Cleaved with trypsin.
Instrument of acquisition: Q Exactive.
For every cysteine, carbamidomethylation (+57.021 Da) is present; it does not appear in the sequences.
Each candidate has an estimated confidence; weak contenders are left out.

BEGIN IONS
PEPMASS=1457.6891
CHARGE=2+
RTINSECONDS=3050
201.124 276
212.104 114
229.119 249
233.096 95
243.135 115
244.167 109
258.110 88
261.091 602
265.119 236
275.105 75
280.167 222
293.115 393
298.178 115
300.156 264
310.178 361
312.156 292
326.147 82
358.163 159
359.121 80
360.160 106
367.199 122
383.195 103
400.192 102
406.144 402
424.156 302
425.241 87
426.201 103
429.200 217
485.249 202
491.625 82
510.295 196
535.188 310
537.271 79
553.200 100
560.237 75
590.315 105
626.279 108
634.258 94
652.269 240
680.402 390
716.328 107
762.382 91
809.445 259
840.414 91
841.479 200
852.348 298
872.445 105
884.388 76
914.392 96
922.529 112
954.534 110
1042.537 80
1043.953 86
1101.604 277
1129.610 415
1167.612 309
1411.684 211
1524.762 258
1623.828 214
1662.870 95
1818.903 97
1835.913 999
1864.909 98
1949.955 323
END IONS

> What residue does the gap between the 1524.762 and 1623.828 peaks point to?
Peak-to-peak difference 99.066; matches valine (V), residue mass 99.068.

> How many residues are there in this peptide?
A total of 25 residues.

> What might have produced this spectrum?
EYMEVEALNPDVIEDNMLEGLTVYK - 99%

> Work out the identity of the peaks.
ion	m/z
y2	310.178
y4	510.295
y6	680.402
y7	809.445
y8	922.529
y10	1167.612
y12	1411.684
y13	1524.762
y14	1623.828
y16	1835.913
y17	1949.955
b2	293.115
b3	424.156
b4	553.200
b5	652.269
b7	852.348
y16-NH3	1818.903
b2-H2O	275.105
b3-H2O	406.144
b4-H2O	535.188
b5-H2O	634.258
a2	265.119
int. TV	201.124
int. NP	212.104
int. EV	229.119
int. ME-CO	233.096
int. IE	243.135
int. ME	261.091
int. VEA	300.156
int. PDV	312.156
int. EVE	358.163
int. EDN	359.121
int. MEV	360.160
int. PDVI	425.241
int. NPDV	426.201
int. EVEA	429.200